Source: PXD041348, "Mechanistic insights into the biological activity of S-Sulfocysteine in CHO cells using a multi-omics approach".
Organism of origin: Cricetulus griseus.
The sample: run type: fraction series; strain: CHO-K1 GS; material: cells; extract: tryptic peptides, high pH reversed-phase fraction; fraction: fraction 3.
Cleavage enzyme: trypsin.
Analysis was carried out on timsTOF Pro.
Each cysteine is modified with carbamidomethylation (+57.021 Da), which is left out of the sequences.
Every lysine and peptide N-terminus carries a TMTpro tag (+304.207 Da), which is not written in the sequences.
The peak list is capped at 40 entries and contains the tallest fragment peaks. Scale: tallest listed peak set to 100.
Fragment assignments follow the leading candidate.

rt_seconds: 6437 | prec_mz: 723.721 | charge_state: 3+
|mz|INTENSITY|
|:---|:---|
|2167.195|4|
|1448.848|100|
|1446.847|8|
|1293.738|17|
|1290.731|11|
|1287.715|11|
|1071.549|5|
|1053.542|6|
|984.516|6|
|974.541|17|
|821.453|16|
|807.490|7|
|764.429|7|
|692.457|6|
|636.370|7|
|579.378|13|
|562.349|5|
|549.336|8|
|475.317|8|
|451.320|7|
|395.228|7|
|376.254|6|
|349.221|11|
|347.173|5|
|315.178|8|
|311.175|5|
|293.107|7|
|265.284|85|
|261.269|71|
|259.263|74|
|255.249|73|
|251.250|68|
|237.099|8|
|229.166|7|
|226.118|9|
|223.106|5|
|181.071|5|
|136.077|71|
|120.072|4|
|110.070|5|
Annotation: 451.320 (y1 +K); 579.378 (y2 +Q); 692.457 (y3 +I); 807.490 (y4 +D); 549.336 (b2 +LM); 636.370 (b3 +S); 764.429 (b4 +Q); 821.453 (b5 +G); 984.516 (b6 +Y); 1071.549 (b7 +S); 562.349 (y2-NH3); 1053.542 (b7-H2O); 136.077 (imm(Y))
Hits:
1. LMSQGYSYQDIQK (99%)
Chemical formula: C84[13C]14H155N19[15N]4O29S
Explained intensity: 20%
Cleavages seen: 10 of 12
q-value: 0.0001
Observed mass: 2168.141 Da